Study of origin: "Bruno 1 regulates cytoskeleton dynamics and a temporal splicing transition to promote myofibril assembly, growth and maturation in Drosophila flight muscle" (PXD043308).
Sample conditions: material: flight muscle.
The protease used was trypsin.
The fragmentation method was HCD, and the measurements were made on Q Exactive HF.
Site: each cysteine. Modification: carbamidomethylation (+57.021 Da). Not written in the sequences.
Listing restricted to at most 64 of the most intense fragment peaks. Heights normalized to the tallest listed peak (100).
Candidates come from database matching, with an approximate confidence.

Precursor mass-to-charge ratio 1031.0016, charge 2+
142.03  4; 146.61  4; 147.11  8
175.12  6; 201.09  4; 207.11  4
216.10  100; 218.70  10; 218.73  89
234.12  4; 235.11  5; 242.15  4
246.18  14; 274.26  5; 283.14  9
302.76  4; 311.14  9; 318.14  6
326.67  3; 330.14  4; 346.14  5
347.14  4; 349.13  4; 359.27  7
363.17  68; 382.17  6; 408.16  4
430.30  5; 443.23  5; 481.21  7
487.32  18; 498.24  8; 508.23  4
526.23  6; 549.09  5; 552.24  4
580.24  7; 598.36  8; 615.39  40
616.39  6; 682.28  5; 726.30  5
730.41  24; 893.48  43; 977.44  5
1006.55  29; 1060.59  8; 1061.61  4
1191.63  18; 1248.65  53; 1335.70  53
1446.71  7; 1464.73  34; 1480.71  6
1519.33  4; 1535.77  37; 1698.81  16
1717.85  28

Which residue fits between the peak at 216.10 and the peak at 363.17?
Between the peaks lies a gap of 147.07, matching phenylalanine (F), for which the residue mass is 147.07.

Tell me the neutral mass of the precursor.
A neutral mass of 2059.989 Da follows from (m/z − 1.00728) × 2.

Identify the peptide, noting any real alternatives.
TNFYAESGGQIYDQGALVK (prob. 99%)

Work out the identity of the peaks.
147.11,y1
201.09,internal AE
207.11,internal YA-CO
216.10,b2
235.11,internal YA
242.15,internal QI
246.18,y2
283.14,internal FY-CO
311.14,internal FY
346.14,b3-NH3
359.27,y3
363.17,b3
382.17,internal FYA
430.30,y4
487.32,y5
498.24,a4
526.23,b4
580.24,b5-NH3
598.36,y6-NH3
615.39,y6
726.30,b6
730.41,y7
893.48,y8
1006.55,y9
1191.63,y11
1248.65,y12
1335.70,y13
1446.71,y14-H2O
1464.73,y14
1535.77,y15
1698.81,y16